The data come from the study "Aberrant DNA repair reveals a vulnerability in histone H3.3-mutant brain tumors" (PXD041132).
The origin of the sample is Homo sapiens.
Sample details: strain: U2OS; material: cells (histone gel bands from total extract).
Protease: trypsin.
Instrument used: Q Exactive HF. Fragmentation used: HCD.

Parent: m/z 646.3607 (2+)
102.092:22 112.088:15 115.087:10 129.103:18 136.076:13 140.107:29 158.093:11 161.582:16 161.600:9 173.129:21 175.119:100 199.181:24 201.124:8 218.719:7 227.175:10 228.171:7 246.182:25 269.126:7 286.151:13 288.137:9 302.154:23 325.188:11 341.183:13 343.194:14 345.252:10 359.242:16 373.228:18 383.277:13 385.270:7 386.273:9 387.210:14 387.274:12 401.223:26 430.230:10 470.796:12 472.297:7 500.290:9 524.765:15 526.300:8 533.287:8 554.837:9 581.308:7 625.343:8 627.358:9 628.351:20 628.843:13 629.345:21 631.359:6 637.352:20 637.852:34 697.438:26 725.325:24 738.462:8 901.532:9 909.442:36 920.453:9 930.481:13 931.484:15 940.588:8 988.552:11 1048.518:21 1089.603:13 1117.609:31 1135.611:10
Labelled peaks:
* 175.12 = y1
* 725.33 = y6
* 909.44 = y7
* 227.18 = b2
* 383.28 = b3
* 738.46 = b6
* 901.53 = b7
* 988.55 = b8
* 1117.61 = b9
* 158.09 = y1-NH3
* 286.15 = y2-H2O
* 1048.52 = y8-NH3
* 524.77 = y8-NH3²⁺
* 581.31 = y9-NH3²⁺
* 199.18 = a2
* 1089.60 = a9
* 637.35 = precursor-H2O²⁺
* 637.85 = precursor-NH3²⁺
* 112.09 = imm. R-NH3
* 136.08 = imm. Y
Ranking:
- LLRK[+56.0262]GNYSER (confidence 90%)
Modifications: propionylation on K4
Formula: C56H94N18O17
Monoisotopic mass: 1290.7044 Da
Intensity explained: 42%
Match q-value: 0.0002
Residues whose order the peaks leave open: G5-N6